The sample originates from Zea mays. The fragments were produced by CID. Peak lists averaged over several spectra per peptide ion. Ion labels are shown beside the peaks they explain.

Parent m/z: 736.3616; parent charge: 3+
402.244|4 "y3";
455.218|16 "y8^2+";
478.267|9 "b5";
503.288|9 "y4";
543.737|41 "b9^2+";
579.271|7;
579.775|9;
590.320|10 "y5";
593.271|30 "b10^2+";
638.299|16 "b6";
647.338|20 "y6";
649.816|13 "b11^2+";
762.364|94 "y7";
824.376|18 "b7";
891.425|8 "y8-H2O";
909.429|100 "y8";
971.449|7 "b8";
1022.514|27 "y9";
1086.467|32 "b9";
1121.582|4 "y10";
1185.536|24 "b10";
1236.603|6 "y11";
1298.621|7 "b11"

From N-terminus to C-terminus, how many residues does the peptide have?
The peptide has 19 residues.

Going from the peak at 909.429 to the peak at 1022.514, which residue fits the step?
Delta = 113.085; match: leucine or isoleucine (L/I) (residue mass 113.084).

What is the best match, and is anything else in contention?
VHGLAC[Carbamidomethyl]WFDVLFN[Deamidated]GSTVQR [confident, 99%]

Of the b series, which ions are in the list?
b5, b6, b7, b8, b9, b10 and b11.